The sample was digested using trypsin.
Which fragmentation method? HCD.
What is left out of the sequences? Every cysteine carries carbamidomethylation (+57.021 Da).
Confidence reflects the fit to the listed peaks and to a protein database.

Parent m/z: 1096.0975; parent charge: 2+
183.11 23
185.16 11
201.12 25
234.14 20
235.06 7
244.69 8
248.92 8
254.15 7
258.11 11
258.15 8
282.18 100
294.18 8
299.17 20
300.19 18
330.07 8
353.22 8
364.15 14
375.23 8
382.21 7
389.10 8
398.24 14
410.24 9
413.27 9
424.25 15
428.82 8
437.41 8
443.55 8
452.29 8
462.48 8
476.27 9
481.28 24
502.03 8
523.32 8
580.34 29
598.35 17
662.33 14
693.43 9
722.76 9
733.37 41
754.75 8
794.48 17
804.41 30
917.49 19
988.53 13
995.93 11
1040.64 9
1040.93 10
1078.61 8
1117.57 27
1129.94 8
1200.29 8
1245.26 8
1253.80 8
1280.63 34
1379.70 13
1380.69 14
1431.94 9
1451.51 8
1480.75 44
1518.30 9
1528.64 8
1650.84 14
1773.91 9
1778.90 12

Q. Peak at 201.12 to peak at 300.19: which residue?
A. It works out to 99.07, which fits valine (V) (residue mass 99.07).

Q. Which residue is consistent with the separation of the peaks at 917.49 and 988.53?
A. The gap is 71.04, which matches alanine (A), residue mass 71.04.

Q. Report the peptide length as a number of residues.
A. Residue count: 22.

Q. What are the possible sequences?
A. VTVIGAGITVYEALAAADELSK
Chance of being right: 99%

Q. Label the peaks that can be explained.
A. 234.14: y2 | 476.27: y4 | 662.33: y6 | 733.37: y7 | 804.41: y8 | 917.49: y9 | 988.53: y10 | 1117.57: y11 | 1280.63: y12 | 1379.70: y13 | 1480.75: y14 | 1650.84: y16 | 1778.90: y18 | 201.12: b2 | 300.19: b3 | 413.27: b4 | 598.35: b7 | 183.11: b2-H2O | 282.18: b3-H2O | 452.29: b5-H2O | 523.32: b6-H2O | 580.34: b7-H2O | 693.43: b8-H2O | 794.48: b9-H2O | 258.11: int(AAD) | 299.17: int(IGAG) | 364.15: int(YEA) | 1380.69: y13 M+1

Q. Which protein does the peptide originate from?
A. Transketolase-like protein 1 (TKTL1, P51854), residues 477 to 498.

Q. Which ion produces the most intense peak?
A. The m/z 282.18 peak is b3-H2O, meaning the first 3 residues (VTV), charge 1+ after loss of water.